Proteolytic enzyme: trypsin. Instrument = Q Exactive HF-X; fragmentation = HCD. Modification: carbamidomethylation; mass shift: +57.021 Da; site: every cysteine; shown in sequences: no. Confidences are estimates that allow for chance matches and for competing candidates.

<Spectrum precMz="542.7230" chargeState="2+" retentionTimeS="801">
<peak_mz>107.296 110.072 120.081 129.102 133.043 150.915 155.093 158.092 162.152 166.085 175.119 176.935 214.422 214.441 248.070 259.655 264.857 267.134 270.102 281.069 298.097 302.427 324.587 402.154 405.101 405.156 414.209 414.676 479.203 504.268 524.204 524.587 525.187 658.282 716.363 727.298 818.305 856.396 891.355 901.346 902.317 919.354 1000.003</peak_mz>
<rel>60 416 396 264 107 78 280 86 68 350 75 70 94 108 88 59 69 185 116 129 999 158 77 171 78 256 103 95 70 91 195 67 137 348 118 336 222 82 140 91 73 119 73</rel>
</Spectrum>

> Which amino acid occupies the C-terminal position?
F, phenylalanine.

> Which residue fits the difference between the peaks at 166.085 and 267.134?
Taking the difference yields 101.049, in agreement with threonine (T), residue mass 101.048.

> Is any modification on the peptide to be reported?
No.

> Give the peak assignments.
120.081 -> imm(F), 133.043 -> imm(C(cam)), 166.085 -> y1+, 267.134 -> y2+, 414.209 -> b3+, 658.282 -> b5+, 818.305 -> b6+, 891.355 -> a7+, 901.346 -> b7-H2O+, 902.317 -> b7-NH3+, 919.354 -> b7+

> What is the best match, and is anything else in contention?
1) RQEEDCTF	fairly confident

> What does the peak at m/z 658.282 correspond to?
The ion b5+ gives the peak at m/z 658.282; it corresponds to the first 5 residues (RQEED), charge 1+.

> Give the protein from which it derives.
Complement component C6 (C6, P13671), residues 606 to 613.